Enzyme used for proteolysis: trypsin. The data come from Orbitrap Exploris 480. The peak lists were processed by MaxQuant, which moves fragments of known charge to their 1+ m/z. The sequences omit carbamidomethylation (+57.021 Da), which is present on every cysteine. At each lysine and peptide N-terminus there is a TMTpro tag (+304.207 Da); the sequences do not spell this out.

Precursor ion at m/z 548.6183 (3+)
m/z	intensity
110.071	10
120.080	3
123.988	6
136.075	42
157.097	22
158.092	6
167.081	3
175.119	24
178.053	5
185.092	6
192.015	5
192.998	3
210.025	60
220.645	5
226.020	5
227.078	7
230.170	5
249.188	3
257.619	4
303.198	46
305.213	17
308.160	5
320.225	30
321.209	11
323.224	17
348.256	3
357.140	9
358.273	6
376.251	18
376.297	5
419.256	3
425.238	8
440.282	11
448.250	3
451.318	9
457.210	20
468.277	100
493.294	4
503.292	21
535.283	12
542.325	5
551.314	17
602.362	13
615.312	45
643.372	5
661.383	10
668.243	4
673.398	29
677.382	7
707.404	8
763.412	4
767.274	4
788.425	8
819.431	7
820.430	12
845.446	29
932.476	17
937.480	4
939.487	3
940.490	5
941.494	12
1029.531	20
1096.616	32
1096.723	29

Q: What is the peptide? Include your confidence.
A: YM(ox)PSGDAVTNIR
Conf.: 0.99

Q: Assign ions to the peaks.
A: 136.075: imm. Y, 157.097: internal PS-CO, 158.092: y1-NH3, 167.081: internal PS-H2O, 175.119: y1, 185.092: internal PS, 305.213: cleaved tag, 357.140: internal PSGD, 440.282: a1, 468.277: b1, 503.292: y4, 551.314: b2-CH4SO, 602.362: y5, 615.312: b2, 673.398: y6, 788.425: y7, 845.446: y8, 932.476: y9, 1029.531: y10

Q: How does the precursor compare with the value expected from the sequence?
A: m/z (calc) = 548.6176; error = +1.3 ppm.

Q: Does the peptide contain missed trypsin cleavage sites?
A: No, none.